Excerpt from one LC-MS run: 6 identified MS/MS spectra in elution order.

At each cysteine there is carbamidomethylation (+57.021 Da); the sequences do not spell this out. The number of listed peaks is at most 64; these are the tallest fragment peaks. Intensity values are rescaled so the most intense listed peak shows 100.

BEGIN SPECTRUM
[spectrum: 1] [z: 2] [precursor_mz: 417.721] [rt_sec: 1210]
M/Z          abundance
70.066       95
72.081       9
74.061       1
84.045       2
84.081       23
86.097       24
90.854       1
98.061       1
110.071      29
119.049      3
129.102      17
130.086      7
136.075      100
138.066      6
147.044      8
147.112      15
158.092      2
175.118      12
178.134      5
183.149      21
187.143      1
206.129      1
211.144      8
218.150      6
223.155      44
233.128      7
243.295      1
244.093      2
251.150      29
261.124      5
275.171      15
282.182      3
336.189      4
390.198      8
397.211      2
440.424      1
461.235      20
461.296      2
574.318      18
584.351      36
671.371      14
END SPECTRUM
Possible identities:
- YPLADGAK: 0.99
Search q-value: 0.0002
Source protein: Valine--tRNA ligase (valS, Q8XCB3)
Precursor neutral mass: 833.427 Da
Ions assigned: 136.08 immonium Y | 70.07 immonium P | 86.10 immonium L/I | 84.08 immonium K-NH3 | 183.15 internal PL-CO | 461.24 y5 | 574.32 y6 | 129.10 y1-H2O | 147.11 y1 | 275.17 y3 | 671.37 y7 | 211.14 internal PL | 390.20 y4 | 233.13 a2 | 130.09 y1-NH3 | 218.15 y2 | 261.12 b2 | 336.19 y7++ | 282.18 internal PLA | 397.21 internal PLAD | 244.09 internal ADG

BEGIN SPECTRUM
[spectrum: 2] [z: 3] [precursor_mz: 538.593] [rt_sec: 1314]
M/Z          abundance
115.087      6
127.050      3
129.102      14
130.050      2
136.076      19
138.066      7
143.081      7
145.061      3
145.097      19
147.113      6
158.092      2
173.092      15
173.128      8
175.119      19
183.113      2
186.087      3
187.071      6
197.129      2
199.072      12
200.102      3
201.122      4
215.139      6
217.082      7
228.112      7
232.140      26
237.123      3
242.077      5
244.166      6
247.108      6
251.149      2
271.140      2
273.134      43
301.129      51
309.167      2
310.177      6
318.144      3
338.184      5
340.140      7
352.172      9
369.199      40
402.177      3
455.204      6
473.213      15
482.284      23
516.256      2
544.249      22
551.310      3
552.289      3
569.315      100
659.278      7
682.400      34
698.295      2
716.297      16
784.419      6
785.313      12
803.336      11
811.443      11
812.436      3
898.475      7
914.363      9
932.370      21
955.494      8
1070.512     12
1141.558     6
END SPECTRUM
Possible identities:
- HYTAADGSEISLHGR: 0.99
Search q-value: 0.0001
Source protein: Malate synthase G (glcB, P37330)
Precursor neutral mass: 1612.757 Da
Ions assigned: 569.32 y5 | 301.13 b2 | 273.13 a2 | 369.20 y3 | 682.40 y6 | 232.14 y2 | 482.28 y4 | 544.25 b5 | 932.37 b9 | 136.08 immonium Y | 175.12 y1 | 145.10 internal TA-CO | 716.30 b7 | 173.09 internal TA | 473.21 b4 | 199.07 internal SE-H2O | 1070.51 y10 | 785.31 b8-H2O | 811.44 y7 | 803.34 b8 | 352.17 y3-NH3 | 914.36 b9-H2O | 173.13 internal IS-CO | 955.49 y9 | 217.08 internal SE | 659.28 b6 | 898.48 y8 | 143.08 internal AA | 115.09 internal AA-CO | 1141.56 y11 | 187.07 internal AD | 455.20 b4-H2O | 338.18 internal SLH | 201.12 internal IS | 552.29 y5-NH3 | 402.18 b3 | 145.06 internal GS | 127.05 internal GS-H2O | 551.31 y5-H2O | 698.30 b7-H2O | 183.11 internal IS-H2O | 516.26 a5 | 158.09 y1-NH3 | 251.15 internal LH

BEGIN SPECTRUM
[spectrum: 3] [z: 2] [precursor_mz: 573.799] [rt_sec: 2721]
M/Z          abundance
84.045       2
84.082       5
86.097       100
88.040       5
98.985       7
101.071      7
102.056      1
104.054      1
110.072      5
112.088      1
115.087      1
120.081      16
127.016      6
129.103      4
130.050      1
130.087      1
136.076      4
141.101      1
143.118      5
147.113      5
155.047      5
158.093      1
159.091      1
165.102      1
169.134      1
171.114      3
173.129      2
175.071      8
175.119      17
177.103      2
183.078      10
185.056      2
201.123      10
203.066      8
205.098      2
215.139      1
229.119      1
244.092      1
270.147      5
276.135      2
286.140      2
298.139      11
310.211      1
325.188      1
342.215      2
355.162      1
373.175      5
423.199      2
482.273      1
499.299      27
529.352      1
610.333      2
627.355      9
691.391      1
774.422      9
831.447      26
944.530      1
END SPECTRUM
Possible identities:
- DSLGFQPNLR: 0.99
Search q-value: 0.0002
Source protein: Uncharacterized protein YqcA (yqcA, P65368)
Precursor neutral mass: 1145.583 Da
Ions assigned: 86.10 immonium L/I | 499.30 y4 | 831.45 y7 | 175.12 y1 | 120.08 immonium F | 298.14 b3-H2O | 201.12 internal SL | 774.42 y6 | 627.36 y5 | 175.07 a2 | 203.07 b2 | 101.07 immonium Q | 143.12 internal LG-CO | 88.04 a1 | 373.18 b4 | 171.11 internal LG | 185.06 b2-H2O | 84.05 immonium Q-NH3 | 177.10 internal GF-CO | 173.13 internal SL-CO | 205.10 internal GF | 610.33 y5-NH3 | 276.14 internal FQ | 944.53 y8 | 325.19 internal PNL | 112.09 immonium R-NH3 | 482.27 y4-NH3 | 355.16 b4-H2O | 158.09 y1-NH3

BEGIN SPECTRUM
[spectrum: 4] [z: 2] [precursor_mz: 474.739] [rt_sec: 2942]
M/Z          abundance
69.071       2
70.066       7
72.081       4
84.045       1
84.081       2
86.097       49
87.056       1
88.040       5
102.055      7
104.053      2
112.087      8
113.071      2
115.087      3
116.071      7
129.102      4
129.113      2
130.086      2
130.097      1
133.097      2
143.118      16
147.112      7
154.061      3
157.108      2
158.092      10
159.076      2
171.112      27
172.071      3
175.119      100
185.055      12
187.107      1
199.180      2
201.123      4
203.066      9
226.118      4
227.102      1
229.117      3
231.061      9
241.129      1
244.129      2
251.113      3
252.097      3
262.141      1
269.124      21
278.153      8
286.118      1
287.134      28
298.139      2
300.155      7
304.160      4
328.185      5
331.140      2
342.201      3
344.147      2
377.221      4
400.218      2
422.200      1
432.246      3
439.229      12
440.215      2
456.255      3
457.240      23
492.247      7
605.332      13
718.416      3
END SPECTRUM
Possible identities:
- DDIIDVMK: 0.99
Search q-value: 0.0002
Source protein: DNA-directed RNA polymerase subunit beta (rpoB, P0A8V4)
Precursor neutral mass: 947.463 Da
Ions assigned: 86.10 immonium L/I | 605.33 y5 | 203.07 a2 | 231.06 b2 | 278.15 y2 | 492.25 y4 | 147.11 y1 | 88.04 a1 | 328.19 internal IDV | 377.22 y3 | 72.08 immonium V | 129.10 y1-H2O | 718.42 y6 | 342.20 internal DII | 104.05 immonium M | 344.15 b3 | 130.09 y1-NH3 | 84.08 immonium K-NH3

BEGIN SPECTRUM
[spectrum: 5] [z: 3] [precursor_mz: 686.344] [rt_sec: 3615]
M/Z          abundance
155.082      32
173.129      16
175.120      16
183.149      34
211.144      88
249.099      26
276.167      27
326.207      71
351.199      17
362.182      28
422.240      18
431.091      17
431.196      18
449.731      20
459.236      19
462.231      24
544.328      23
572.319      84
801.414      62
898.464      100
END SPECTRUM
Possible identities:
- ISLEQGTPGFEPPLEGETR: 0.90
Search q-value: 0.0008
Source protein: Uncharacterized isomerase YddE (yddE, P58292)
Precursor neutral mass: 2056.010 Da
Ions assigned: 898.46 y8 | 801.41 y7 | 276.17 y2 | 462.23 y4 | 449.73 y8++ | 431.20 internal PGFE | 175.12 y1 | 173.13 a2

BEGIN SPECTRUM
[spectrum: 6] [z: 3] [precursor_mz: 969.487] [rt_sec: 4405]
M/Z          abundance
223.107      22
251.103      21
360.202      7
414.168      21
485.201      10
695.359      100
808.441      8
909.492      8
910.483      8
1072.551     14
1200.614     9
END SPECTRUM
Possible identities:
- SYYALAESVKNIFGYQYTIPTHQGR: 0.90
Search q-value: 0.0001
Source protein: Tryptophanase (tnaA, Q8XB34)
Precursor neutral mass: 2905.439 Da
Ions assigned: 695.36 y6 | 223.11 a2 | 414.17 b3 | 251.10 b2 | 1072.55 y9 | 485.20 b4 | 1200.61 y10 | 909.49 y8 | 808.44 y7 | 360.20 y3

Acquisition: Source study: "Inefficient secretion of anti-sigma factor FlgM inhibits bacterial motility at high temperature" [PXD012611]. Sample from Escherichia coli. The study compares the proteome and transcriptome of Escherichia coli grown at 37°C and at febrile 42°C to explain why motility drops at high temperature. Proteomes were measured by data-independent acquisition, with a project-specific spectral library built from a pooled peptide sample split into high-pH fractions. Recorded for this sample: run type: fraction series; material: cells; pool: peptides of all growth temperatures (37°C and 42°C); extract: high pH reversed-phase peptide fraction. The enzyme used for digestion was trypsin. Instrument for these spectra: Q Exactive.